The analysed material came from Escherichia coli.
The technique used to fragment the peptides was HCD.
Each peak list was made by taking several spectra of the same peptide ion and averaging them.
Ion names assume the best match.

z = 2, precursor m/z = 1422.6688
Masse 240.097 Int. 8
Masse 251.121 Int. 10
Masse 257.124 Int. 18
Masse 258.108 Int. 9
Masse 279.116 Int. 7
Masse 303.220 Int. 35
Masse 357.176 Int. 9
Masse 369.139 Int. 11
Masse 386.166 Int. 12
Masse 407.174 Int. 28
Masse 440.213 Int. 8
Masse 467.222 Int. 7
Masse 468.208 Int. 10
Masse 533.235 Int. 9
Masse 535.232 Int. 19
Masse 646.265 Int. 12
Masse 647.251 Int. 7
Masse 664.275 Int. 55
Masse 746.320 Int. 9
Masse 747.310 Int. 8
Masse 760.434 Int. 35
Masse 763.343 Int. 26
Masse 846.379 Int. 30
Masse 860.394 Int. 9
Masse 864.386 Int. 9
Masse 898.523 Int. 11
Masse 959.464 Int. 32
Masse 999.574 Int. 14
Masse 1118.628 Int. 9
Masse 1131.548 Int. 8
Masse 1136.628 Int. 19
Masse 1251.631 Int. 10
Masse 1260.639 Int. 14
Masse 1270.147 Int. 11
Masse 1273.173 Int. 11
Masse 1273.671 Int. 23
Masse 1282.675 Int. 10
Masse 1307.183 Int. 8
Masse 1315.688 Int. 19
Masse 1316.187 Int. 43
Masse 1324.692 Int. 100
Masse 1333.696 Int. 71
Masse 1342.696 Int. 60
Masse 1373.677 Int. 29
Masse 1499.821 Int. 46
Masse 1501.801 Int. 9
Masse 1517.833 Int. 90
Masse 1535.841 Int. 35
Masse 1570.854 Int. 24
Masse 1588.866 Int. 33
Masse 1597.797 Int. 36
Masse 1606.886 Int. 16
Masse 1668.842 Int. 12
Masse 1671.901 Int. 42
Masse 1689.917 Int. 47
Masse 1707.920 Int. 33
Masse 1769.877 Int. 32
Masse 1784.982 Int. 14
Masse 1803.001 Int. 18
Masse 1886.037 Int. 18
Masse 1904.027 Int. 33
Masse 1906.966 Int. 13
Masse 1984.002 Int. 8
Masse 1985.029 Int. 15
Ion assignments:
760.434  y7
279.116  b2
407.174  b3
535.232  b4
664.275  b5
763.343  b6
999.574  y9-H3PO4
1136.628  y10-H3PO4
1517.833  y14-H3PO4
1597.797  y14-H2O
1588.866  y15-H3PO4
1668.842  y15-H2O
1689.917  y16-H3PO4
1769.877  y16-H2O
1803.001  y17-H3PO4
1984.002  y18-H3PO4
646.265  b5-H2O
647.251  b5-NH3
746.320  b6-NH3
846.379  b7-H3PO4
959.464  b8-H3PO4
1131.548  b10-H3PO4
251.121  a2
1373.677  precursor-H3PO4++
240.097  QE-H2O internal
257.124  QQ internal
258.108  QE internal
357.176  QEV internal
386.166  QQE internal
533.235  FQQE internal
1985.029  y18-H3PO4 isotope
Peptide call: MFQQEVT(ph)ITAPNGLHT(ph)RPAAQFVK - tentative or MFQQEVTIT(ph)APNGLHT(ph)RPAAQFVK - tentative
These differ only in where the modification sits.
Protein match: Phosphocarrier protein HPr (ptsH, P0AA04)
Protein positions: 1-24